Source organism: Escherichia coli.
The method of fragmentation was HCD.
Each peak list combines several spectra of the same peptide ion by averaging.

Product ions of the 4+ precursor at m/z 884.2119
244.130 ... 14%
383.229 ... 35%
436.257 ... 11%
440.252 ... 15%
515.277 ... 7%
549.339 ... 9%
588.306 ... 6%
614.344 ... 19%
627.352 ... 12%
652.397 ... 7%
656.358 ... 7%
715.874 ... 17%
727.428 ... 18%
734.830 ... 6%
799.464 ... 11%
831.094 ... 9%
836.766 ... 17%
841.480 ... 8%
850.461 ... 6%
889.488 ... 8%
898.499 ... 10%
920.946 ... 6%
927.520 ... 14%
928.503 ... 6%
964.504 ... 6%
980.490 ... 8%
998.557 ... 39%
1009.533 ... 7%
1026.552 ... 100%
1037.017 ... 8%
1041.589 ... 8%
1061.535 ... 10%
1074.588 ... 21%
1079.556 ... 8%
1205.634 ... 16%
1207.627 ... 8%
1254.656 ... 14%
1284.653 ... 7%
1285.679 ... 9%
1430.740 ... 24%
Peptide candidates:
#1 RMVQVINGQPPQIITAENNPQMFQFNHLLR: 90%
Mods: none
Monoisotopic mass: 3532.8184 Da
Intensity explained: 69%
Residues whose order the peaks leave open: R1-Q4, P10-I13, T15-N19, P20-Q21, N26-R30
Peak assignments: 436.257 is internal PPQI, 515.277 is b4, 549.339 is internal PPQII, 614.344 is b5, 652.397 is y5, 715.874 is y11^2+, 727.428 is b6, 799.464 is y6, 836.766 is y21^3+, 841.480 is b7, 898.499 is b8, 920.946 is y15-H2O^2+, 927.520 is y7, 980.490 is y16^2+, 998.557 is a9, 1009.533 is b9-NH3, 1026.552 is b9, 1037.017 is y17^2+, 1074.588 is y8, 1205.634 is y9, 1254.656 is y21^2+, 1430.740 is y11